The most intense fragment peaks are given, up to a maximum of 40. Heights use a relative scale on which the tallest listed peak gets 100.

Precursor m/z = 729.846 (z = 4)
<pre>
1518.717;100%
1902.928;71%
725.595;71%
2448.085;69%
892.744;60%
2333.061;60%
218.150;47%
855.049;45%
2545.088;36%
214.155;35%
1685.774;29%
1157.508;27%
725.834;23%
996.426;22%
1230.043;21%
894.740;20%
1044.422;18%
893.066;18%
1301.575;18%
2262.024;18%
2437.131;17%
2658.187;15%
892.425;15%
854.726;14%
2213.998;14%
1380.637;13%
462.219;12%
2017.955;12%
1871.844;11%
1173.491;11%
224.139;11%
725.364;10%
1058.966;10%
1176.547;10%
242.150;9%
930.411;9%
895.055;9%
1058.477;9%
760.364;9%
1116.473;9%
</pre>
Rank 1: QILNDAEDDLRDWRPTTTAQDEDAK
Chance of being right: 0.90
PTMs: none; Molecular formula: C121H190N36O48; Backbone bonds with an ion: 10 of 24; Species: Sordaria macrospora; Residues whose order the peaks leave open: Q1-I2, L3-N4, E7-D8, L10-D12, W13-R14, P15-D21, E22-D23, A24-K25
Fragment matches:
218.150  y2
462.219  y4
1176.547  y11
1518.717  y13
1902.928  y16
2017.955  y17
2262.024  y19
2333.061  y20
2448.085  y21
242.150  b2
1058.477  y18-17^2+
2545.088  y22-17
2658.187  y23-17
224.139  b2-18
996.426  b9-18
1380.637  b12-18
2437.131  b21-18
214.155  a2
725.595  precursor-17^4+

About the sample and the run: Sample organism: Sordaria macrospora. The sample: strain: R19027 (wild type); genotype: wild type; genome: PRJNA391581; material: mycelium; time: 7 days; medium: BMM liquid medium; method: trypsin digestion, pH 8. Protease: trypsin.